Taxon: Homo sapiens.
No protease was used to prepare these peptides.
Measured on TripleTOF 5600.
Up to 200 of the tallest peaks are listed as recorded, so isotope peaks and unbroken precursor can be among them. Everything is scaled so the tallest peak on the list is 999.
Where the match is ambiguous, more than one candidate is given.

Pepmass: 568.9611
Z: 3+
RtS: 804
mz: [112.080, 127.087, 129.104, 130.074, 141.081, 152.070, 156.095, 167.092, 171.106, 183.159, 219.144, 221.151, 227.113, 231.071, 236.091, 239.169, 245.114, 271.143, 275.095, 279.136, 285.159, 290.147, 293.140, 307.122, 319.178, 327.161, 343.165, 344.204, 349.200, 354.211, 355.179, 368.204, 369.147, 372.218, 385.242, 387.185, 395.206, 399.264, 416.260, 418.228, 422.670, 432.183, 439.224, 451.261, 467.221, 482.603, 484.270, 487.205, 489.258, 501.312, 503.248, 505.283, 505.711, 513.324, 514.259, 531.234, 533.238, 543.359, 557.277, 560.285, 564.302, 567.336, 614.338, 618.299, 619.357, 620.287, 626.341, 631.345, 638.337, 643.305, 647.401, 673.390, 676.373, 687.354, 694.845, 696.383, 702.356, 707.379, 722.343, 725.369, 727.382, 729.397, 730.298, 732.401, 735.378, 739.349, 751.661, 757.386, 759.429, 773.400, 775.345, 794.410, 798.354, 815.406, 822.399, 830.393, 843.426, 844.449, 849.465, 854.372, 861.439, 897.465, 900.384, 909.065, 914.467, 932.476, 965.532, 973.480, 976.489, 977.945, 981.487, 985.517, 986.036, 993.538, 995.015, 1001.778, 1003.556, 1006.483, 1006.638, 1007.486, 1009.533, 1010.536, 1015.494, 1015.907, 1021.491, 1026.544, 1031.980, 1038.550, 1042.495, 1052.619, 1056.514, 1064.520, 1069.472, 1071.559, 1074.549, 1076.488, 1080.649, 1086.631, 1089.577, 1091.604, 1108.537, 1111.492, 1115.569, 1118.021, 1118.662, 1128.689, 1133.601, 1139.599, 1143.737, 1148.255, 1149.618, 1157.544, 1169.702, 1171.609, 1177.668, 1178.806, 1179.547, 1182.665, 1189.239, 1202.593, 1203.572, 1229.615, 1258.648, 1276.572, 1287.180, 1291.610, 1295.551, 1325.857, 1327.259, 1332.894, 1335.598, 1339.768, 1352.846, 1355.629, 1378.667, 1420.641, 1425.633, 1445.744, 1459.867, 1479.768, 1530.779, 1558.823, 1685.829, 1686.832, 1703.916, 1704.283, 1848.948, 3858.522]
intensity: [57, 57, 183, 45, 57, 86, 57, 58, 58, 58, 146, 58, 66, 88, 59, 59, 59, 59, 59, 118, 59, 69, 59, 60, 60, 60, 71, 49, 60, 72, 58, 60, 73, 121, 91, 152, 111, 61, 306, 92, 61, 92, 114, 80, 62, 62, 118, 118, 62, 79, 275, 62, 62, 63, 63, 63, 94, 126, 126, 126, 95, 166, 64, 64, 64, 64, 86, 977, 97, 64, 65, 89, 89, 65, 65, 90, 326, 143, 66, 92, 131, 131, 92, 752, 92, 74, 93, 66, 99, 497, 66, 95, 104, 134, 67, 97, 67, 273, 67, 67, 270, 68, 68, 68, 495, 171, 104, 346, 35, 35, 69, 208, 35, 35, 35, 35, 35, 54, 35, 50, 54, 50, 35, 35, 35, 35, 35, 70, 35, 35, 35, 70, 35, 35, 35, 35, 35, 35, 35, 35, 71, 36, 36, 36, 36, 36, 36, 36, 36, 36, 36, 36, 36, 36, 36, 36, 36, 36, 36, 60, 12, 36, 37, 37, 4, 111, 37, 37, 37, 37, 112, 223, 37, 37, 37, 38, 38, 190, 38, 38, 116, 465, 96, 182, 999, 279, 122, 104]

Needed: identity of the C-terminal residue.
That is glutamine (Q).

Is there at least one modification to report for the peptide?
Yes. Modification entry: oxidation on M5.

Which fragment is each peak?
631.345 [y5]; 732.401 [y6]; 773.400 [b9]; 914.467 [y8-H2O]; 1558.823 [b16]; 973.480 [b11]; 702.356 [b8]; 416.260 [y3]; 844.449 [b10]; 861.439 [y7]; 985.517 [y9-H2O]; 1445.744 [b15]; 932.476 [y8]; 560.285 [b6]; 564.302 [y11-H2O++]; 343.165 [b8-NH3++]; 843.426 [y7-H2O]; 614.338 [y5-NH3]; 489.258 [b5]; 127.087 [b3-H2O++]; 1074.549 [y10]; 1056.514 [b12-H2O]

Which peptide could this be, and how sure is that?
KAAAM(ox)AAAAAETSQRIQ (0.99)